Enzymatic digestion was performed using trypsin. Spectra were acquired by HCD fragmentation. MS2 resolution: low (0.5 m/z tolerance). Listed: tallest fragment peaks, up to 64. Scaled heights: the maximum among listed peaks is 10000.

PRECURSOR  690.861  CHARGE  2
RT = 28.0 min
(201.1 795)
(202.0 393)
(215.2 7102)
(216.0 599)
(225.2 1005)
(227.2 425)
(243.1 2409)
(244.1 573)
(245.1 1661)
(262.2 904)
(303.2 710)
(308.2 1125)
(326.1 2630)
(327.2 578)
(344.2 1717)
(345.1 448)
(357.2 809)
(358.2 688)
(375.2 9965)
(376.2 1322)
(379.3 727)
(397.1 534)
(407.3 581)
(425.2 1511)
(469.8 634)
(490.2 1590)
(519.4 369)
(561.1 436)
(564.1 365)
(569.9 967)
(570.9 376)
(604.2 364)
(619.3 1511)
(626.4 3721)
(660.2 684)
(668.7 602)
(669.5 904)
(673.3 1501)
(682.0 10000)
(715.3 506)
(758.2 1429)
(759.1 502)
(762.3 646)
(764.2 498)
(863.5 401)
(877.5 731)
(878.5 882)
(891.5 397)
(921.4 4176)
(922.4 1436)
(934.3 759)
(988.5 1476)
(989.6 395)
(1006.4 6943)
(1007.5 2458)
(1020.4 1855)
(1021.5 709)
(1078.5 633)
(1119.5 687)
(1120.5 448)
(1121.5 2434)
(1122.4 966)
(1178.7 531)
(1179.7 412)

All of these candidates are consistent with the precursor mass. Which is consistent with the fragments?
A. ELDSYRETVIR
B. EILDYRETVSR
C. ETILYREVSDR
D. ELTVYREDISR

Which one? D, ELTVYREDISR.

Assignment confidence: 99%
Explained peaks: 215.2 (a2), 225.2 (b2-H2O), 243.1 (b2), 245.1 (y2-NH3), 262.2 (y2), 326.1 (b3-H2O), 344.2 (b3), 357.2 (y3-H2O), 375.2 (y3), 376.2 (y3 13C), 425.2 (b4-H2O), 469.8 (y7^2+), 490.2 (y4), 519.4 (y8^2+), 569.9 (y9^2+), 619.3 (y5), 626.4 (y10^2+), 682.0 (precursor-H2O^2+), 762.3 (b6), 863.5 (a7), 891.5 (b7), 921.4 (y7-NH3), 922.4 (y7-NH3 13C), 988.5 (b8-H2O), 1006.4 (b8), 1007.5 (b8 13C), 1020.4 (y8-NH3), 1021.5 (y8-NH3 13C), 1119.5 (b9), 1121.5 (y9-NH3), 1122.4 (y9-NH3 13C)